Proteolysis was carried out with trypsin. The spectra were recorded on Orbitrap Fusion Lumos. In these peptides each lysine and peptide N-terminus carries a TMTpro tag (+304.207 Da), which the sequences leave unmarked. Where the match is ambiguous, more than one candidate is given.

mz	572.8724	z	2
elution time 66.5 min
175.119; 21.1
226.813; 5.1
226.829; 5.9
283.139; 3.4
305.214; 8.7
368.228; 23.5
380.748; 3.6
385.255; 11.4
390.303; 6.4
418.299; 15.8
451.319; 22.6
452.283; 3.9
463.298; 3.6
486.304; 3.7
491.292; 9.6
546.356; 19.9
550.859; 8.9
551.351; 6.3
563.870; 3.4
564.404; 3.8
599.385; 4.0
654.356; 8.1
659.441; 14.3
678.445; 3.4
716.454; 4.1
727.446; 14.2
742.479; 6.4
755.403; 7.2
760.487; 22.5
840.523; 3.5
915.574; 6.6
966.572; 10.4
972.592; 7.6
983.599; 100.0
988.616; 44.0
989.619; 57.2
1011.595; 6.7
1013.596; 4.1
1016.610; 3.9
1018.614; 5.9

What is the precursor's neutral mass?
1143.730 Da, where the mass equals 2 times (m/z − 1.00728).

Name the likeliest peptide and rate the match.
IQLTPLR
Probability correct: 0.95
Next best: none in contention

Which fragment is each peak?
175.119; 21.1 y1
226.813; 5.1 ?
226.829; 5.9 ?
283.139; 3.4 ?
305.214; 8.7 intact tag
368.228; 23.5 y3-NH3
380.748; 3.6 ?
385.255; 11.4 y3
390.303; 6.4 a1
418.299; 15.8 b1
451.319; 22.6 ?
452.283; 3.9 ?
463.298; 3.6 ?
486.304; 3.7 y4
491.292; 9.6 ?
546.356; 19.9 b2
550.859; 8.9 ?
551.351; 6.3 ?
563.870; 3.4 prec-H2O²⁺
564.404; 3.8 ?
599.385; 4.0 y5
654.356; 8.1 ?
659.441; 14.3 b3
678.445; 3.4 ?
716.454; 4.1 ?
727.446; 14.2 y6
742.479; 6.4 b4-H2O
755.403; 7.2 ?
760.487; 22.5 b4
840.523; 3.5 ?
915.574; 6.6 ?
966.572; 10.4 ?
972.592; 7.6 ?
983.599; 100.0 ?
988.616; 44.0 ?
989.619; 57.2 ?
1011.595; 6.7 ?
1013.596; 4.1 ?
1016.610; 3.9 ?
1018.614; 5.9 ?

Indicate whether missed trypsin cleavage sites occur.
It has none.